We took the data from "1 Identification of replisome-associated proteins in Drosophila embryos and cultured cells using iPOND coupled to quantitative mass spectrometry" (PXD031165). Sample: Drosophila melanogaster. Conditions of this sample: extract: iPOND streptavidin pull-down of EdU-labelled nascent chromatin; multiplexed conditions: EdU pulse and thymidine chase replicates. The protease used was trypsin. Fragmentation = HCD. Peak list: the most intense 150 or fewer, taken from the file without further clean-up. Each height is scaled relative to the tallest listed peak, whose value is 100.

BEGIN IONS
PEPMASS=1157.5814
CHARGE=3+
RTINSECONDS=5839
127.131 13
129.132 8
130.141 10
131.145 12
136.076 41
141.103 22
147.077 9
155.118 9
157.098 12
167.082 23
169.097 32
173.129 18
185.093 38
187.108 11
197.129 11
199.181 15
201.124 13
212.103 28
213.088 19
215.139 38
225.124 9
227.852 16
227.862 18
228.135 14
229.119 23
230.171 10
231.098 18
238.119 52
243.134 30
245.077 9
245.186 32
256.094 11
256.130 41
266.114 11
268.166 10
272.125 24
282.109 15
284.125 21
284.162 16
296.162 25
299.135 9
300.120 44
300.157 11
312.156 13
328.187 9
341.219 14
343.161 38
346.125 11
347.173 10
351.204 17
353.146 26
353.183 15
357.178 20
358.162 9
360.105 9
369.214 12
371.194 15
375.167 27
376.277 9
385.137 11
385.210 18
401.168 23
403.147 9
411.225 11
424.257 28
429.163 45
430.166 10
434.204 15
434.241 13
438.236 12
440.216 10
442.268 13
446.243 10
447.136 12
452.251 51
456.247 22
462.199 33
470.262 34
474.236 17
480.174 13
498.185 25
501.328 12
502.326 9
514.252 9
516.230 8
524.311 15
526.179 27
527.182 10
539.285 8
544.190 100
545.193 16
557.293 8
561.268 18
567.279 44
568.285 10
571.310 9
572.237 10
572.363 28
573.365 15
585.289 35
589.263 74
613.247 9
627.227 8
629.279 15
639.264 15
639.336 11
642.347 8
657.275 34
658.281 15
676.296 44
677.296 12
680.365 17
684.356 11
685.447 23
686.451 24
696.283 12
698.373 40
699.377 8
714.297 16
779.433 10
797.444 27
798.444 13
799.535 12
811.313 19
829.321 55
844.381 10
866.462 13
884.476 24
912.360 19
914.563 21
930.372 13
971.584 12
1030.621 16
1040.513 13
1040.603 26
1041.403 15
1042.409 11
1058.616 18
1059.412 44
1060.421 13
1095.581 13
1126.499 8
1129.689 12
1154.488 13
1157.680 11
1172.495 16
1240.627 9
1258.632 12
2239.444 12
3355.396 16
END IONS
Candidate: ELAGVDLVSPNYVDPASITLPSDEDLGDTEIII, probability 0.90
Modified residues: none
Chemical formula: C153H244N34O57
Monoisotopic mass: 3469.7240 Da
Precursor error: -0.5 ppm
Explained intensity: 49%
Bonds covered: 9 of 32
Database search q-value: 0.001
Protein's organism: Drosophila melanogaster
Stretches of unproven order: E1-L2, A3-G4, P10-Y12, V13-I31
Peak identities: 127.13 [reporter ion]; 129.13 [reporter ion]; 130.14 [reporter ion]; 131.15 [reporter ion]; 136.08 [imm(Y)]; 215.14 [a2]; 225.12 [b2-H2O]; 228.14 [internal AGV]; 238.12 [internal PAS-H2O]; 243.13 [b2]; 245.19 [y2]; 256.13 [internal PAS]; 272.13 [internal GVD]; 282.11 [internal PSD-H2O]; 284.13 [internal DPA]; 284.16 [internal VSP]; 296.16 [b3-H2O]; 299.14 [internal SPN]; 300.12 [internal PSD]; 312.16 [internal VDP]; 328.19 [internal VDL]; 341.22 [internal LAGV]; 343.16 [internal AGVD]; 346.13 [internal DTE]; 353.18 [b4-H2O]; 358.16 [internal EDL]; 360.11 [internal DED]; 369.21 [internal PASI]; 371.19 [b4]; 375.17 [internal PNY]; 385.21 [internal GVDL]; 401.17 [internal DLGD]; 403.15 [internal GDTE]; 429.16 [internal PSDE]; 430.17 [internal PSDE 13C]; 442.27 [a5]; 447.14 [internal SDED]; 452.25 [b5-H2O]; 462.20 [internal SPNY]; 470.26 [b5]; 474.24 [internal PNYV]; 544.19 [internal PSDED]; 545.19 [internal PSDED 13C]; 557.29 [a6]; 567.28 [b6-H2O]; 568.29 [b6-H2O 13C]; 585.29 [b6]; 589.26 [internal PNYVD]; 657.28 [internal PSDEDL]; 658.28 [internal PSDEDL 13C]; 680.37 [b7-H2O]; 698.37 [b7]; 699.38 [b7 13C]; 779.43 [b8-H2O]; 797.44 [b8]; 798.44 [b8 13C]; 866.46 [b9-H2O]; 884.48 [b9]; 1240.63 [b12-H2O]; 1258.63 [b12]